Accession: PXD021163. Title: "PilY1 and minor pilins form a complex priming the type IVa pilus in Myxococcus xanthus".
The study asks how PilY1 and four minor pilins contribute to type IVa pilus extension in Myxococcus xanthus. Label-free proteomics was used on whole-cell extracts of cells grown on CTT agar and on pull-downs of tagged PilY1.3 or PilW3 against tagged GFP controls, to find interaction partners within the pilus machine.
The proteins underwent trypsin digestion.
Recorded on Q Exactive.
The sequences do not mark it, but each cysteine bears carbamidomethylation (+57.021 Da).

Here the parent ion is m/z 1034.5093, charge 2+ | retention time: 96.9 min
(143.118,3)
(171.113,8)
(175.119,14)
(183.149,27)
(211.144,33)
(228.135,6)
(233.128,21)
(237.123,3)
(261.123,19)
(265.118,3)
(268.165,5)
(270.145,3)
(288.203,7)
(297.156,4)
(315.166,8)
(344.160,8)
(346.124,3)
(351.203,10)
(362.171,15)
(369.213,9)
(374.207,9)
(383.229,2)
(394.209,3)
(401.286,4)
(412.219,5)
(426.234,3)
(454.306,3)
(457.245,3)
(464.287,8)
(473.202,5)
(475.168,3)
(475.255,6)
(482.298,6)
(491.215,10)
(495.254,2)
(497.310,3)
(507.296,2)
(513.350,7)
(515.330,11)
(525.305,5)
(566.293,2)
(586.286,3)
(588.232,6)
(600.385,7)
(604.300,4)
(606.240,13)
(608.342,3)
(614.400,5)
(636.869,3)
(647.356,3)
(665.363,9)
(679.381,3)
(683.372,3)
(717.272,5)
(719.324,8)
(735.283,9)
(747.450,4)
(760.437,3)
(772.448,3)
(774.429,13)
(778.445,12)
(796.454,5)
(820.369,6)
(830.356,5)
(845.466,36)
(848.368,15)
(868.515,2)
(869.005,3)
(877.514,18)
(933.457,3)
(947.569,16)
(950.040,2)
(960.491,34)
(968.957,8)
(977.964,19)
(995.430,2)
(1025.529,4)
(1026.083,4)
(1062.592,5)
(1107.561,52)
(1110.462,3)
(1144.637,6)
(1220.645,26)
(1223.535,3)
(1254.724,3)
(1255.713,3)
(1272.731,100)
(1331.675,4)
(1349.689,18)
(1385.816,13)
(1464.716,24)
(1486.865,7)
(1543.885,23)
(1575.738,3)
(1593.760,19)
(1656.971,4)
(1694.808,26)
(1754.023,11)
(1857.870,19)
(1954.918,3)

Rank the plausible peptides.
IPYTEDELFDACVNLLR (prob. 99%)

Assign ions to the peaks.
175.119 [y1] | 288.203 [y2] | 401.286 [y3] | 515.330 [y4] | 614.400 [y5] | 774.429 [y6] | 845.466 [y7] | 960.491 [y8] | 1107.561 [y9] | 1220.645 [y10] | 1349.689 [y11] | 1464.716 [y12] | 1593.760 [y13] | 1694.808 [y14] | 1857.870 [y15] | 1954.918 [y16] | 977.964 [y16^2] | 211.144 [b2] | 374.207 [b3] | 475.255 [b4] | 604.300 [b5] | 719.324 [b6] | 848.368 [b7] | 1331.675 [y11-H2O] | 1575.738 [y13-H2O] | 968.957 [y16-H2O^2] | 457.245 [b4-H2O] | 586.286 [b5-H2O] | 830.356 [b7-H2O] | 183.149 [a2] | 820.369 [a7] | 233.128 [internal PY-CO] | 237.123 [internal YT-CO] | 261.123 [internal PY] | 265.118 [internal YT] | 344.160 [internal PYT-H2O] | 346.124 [internal TED] | 362.171 [internal PYT] | 475.168 [internal TEDE] | 491.215 [internal PYTE] | 606.240 [internal PYTED] | 735.283 [internal PYTEDE]
Likely co-fragmented peptide: VAGSPIGTIPIDSLFSPIRK (2+, m/z 1034.60): 171.113 [b2] | 228.135 [b3] | 315.166 [b4] | 412.219 [b5] | 513.350 [y4] | 525.305 [b6] | 600.385 [y5] | 683.372 [b8] | 747.450 [y6] | 796.454 [b9] | 947.569 [y8] | 1062.592 [y9] | 1272.731 [y11] | 1385.816 [y12] | 1486.865 [y13] | 1543.885 [y14] | 1656.971 [y15] | 1754.023 [y16]